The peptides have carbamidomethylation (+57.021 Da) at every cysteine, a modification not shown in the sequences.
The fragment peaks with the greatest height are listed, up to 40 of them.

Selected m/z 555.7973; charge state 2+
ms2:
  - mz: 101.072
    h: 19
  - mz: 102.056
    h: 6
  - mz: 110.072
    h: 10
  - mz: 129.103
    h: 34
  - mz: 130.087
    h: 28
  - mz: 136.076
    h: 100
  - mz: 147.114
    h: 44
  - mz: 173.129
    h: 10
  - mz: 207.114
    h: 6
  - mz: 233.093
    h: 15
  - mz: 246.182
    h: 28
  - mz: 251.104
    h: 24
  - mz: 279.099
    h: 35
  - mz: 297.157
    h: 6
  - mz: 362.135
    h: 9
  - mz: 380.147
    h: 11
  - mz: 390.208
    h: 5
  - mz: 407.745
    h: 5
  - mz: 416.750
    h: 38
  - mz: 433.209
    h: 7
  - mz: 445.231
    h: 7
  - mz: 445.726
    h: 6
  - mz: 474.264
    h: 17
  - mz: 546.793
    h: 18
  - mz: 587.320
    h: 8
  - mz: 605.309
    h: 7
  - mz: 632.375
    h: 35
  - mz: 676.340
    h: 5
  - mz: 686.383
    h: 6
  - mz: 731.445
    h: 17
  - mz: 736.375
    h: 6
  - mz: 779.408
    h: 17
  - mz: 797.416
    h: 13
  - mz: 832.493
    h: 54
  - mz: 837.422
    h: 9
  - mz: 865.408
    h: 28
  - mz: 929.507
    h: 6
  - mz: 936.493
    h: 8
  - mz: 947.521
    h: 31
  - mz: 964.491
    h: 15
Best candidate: YDTVTREVK (prob. 99%)
Elemental formula: C48H79N13O17
Theoretical neutral mass: 1109.5717 Da
Intensity explained: 76%
Protein: Adipocyte plasma membrane-associated protein (APMAP, Q9HDC9)
Location: 242-250
Protein's organism: Homo sapiens
Precursor neutral mass: 1109.580 Da
Stretches of unproven order: T5-E7
Assignments: 136.076 immonium Y, 832.493 y7, 147.114 y1, 416.750 y7++, 632.375 y5, 279.099 b2, 129.103 y1-H2O, 947.521 y8, 865.408 b7, 130.087 y1-NH3, 246.182 y2, 251.104 a2, 546.793 parent-H2O++, 731.445 y6, 474.264 y8++, 380.147 b3, 362.135 b3-H2O, 433.209 b7++, 929.507 y8-H2O, 102.056 immonium E, 407.745 y7-H2O++

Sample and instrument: Organism of origin: Homo sapiens. Experimental condition: method: Q Exactive, LC-MS/MS. These are HCD spectra.